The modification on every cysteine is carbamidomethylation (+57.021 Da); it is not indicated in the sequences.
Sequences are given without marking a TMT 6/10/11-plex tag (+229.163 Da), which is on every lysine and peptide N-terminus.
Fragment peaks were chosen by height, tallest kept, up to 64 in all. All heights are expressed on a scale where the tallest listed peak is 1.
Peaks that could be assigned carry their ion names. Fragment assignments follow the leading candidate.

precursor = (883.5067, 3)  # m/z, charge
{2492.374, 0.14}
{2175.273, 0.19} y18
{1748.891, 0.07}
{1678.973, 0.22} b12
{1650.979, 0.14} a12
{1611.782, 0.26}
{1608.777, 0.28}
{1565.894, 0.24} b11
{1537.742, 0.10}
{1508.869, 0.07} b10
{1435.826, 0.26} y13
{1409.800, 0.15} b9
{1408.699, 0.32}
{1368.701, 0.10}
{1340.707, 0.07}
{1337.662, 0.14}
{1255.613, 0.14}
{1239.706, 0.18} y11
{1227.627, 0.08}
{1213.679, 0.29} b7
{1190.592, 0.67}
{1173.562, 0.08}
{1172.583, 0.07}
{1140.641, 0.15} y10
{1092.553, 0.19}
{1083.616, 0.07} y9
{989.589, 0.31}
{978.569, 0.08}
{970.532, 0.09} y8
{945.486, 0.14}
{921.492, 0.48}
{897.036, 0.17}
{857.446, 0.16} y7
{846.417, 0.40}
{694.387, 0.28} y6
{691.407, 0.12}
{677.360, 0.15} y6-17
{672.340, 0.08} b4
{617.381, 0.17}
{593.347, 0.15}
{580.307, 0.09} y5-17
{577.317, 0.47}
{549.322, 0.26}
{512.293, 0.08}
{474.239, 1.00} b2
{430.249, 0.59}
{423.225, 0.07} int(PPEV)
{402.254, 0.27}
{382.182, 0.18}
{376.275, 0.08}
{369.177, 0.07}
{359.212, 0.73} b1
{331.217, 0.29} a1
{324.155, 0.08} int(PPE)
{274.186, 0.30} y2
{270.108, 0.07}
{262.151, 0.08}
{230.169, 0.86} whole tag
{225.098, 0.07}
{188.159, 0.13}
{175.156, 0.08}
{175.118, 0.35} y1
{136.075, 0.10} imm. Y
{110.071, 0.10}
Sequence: EDPTPSKPVVGIIYPPPEVR (99%)
Modifications: only the fixed ones
Chemical formula: C117[13C]8H200N26[15N]2O34
Calculated mass: 2647.4991 Da
Mass error: -0.3 ppm
Matched intensity: 48%
Backbone bonds with an ion: 12 of 19
Stretches of unproven order: P3-T4, P5-K7, P8-V9, P15-E18

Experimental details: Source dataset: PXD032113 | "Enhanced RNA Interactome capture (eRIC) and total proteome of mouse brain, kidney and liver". The sample was taken from Mus musculus. Recorded for this sample: strain: C57BL/6J; genotype: wild type. Proteolytic enzyme: trypsin. Which instrument? Orbitrap Fusion Lumos.